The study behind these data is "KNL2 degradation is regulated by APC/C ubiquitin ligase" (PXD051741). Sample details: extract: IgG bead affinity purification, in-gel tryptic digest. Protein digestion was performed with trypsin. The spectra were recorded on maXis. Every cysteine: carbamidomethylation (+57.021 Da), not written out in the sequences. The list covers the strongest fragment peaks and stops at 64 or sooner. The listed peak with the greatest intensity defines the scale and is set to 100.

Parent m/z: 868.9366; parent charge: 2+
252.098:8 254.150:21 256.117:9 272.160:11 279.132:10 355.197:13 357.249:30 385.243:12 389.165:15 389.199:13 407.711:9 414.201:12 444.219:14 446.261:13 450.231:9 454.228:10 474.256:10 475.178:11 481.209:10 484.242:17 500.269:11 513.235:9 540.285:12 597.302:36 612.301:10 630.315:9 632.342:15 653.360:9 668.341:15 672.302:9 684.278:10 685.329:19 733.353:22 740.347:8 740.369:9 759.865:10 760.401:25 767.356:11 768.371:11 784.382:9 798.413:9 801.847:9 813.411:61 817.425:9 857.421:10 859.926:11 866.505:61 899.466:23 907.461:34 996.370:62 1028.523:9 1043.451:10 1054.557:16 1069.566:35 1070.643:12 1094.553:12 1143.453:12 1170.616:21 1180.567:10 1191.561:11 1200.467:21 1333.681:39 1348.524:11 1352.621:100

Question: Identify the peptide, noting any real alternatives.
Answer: LSAIN(deam)GSWFGAWGLEK, probability 99%

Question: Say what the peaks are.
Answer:
ion	m/z
b3-H2O	254.150
b3	272.160
a4	357.249
b4	385.243
y4	446.261
y8^2	454.228
b5	500.269
y5	632.342
y13^2	733.353
y14-H2O^2	759.865
y7	760.401
p-H2O^2	859.926
y8	907.461
y10	1180.567
y12	1352.621